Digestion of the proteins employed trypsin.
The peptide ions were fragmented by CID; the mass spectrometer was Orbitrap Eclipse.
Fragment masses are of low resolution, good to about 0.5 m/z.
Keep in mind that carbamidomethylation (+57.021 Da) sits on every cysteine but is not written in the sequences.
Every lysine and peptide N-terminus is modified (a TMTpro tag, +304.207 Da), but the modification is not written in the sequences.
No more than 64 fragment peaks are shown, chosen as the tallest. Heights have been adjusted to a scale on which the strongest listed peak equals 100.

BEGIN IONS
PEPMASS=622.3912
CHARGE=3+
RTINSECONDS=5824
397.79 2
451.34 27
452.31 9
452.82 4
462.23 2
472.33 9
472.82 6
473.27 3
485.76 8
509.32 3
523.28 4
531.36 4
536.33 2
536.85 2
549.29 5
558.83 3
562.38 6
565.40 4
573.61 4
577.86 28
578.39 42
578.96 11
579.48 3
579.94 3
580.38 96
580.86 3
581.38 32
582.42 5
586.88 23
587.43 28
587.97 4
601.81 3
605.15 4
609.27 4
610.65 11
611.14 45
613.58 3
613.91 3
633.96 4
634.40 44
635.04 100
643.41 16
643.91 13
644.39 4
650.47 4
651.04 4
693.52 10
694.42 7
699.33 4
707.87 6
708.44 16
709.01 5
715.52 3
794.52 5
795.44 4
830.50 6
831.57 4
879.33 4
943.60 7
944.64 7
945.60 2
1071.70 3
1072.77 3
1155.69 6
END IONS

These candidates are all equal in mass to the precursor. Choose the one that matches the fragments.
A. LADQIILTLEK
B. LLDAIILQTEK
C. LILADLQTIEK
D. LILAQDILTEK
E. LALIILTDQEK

C

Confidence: confident
Assignments: y(2) at 580.38, y(8)^2+ at 611.14, b(9)-H2O^2+ at 634.40, b(8)-H2O^2+ at 577.86, y(1) at 451.34, b(8)^2+ at 586.88, b(9)^2+ at 643.41, y(3) at 693.52, y(1) iso1 at 452.31, b(6)^2+ at 472.33, b(6) at 943.60, y(2)-H2O at 562.38, b(5) at 830.50, y(4) at 794.52, b(2) at 531.36, b(4) at 715.52, b(7) at 1071.70